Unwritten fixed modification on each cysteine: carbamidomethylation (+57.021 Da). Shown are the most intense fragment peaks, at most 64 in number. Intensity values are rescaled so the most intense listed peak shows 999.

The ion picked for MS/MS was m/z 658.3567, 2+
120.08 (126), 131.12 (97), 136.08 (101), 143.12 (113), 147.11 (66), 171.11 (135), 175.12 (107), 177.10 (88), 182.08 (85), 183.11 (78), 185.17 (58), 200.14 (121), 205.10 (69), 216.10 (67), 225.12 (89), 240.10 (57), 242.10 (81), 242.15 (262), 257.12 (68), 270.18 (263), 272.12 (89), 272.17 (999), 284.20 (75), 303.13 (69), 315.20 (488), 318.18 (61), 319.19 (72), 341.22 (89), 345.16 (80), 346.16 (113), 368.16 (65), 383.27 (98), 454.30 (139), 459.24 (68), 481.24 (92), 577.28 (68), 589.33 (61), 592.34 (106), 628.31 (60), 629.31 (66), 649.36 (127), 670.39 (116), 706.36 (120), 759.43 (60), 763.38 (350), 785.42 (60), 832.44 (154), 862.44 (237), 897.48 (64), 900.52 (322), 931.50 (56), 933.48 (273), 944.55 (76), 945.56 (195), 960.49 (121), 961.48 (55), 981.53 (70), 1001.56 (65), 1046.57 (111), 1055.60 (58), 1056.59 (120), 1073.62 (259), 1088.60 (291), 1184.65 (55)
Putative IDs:
  DGVLVGVVGGGMAGK (confidence 90%)
Calculated mass: 1314.6966 Da | Precursor error: +1.7 ppm | Intensity explained: 5% | Bond coverage: 5 of 14 | Measured neutral mass: 1314.699 Da
Matched peaks:
  147.11 y1
  577.28 y7
  832.44 y10
  931.50 y11
  272.12 b3
Likely also present: AVVIAVGGVYDPR, charge 2, m/z 658.37; its peaks: b2 171.11, y1 175.12, b3 270.18, y2 272.17, b4 383.27, b5 454.30, y6 706.36, y7 763.38, y8 862.44, y9 933.48, y10 1046.57

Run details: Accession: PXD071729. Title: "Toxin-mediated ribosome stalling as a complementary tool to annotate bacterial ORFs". This sample is of Mycobacterium tuberculosis H37Rv origin. Proteolytic enzyme: trypsin. Which instrument? Orbitrap Eclipse.